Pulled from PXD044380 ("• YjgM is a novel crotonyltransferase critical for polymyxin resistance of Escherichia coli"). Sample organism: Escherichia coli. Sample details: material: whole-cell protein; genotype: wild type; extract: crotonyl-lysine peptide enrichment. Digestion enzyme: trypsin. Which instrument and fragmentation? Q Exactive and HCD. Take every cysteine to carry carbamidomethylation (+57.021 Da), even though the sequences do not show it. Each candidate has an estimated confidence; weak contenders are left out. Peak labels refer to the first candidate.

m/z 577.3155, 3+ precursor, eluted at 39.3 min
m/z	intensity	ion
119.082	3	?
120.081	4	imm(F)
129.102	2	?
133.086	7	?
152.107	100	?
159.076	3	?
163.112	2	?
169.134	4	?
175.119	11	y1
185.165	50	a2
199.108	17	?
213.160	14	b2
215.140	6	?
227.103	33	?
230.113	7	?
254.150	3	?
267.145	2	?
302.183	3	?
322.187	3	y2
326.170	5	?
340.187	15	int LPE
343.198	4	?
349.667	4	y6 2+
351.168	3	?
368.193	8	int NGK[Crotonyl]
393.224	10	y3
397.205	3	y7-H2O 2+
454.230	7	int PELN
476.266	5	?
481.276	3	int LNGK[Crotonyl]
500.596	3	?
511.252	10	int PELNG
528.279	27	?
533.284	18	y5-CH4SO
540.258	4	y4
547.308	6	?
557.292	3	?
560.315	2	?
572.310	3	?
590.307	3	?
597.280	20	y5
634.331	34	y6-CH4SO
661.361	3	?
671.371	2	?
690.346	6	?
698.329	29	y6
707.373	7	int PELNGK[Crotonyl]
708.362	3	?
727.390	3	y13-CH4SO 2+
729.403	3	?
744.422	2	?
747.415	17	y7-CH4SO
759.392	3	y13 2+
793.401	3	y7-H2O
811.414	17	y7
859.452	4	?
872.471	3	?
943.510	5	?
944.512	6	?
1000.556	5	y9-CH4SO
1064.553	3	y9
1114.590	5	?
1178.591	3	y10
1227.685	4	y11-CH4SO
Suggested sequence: VLPELNGK[Crotonyl]LTGM[Oxidation]AFR [high, 99%]
Modifications: crotonylation on K8 and oxidation on M12
Molecular formula: C78H128N20O22S
Calculated mass: 1728.9233 Da
Backbone bonds with an ion: 10 of 14
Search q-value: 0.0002
Source protein: Glyceraldehyde-3-phosphate dehydrogenase A (gapA, P0A9B4)
Protein positions: 218-232
Measured neutral mass: 1728.925 Da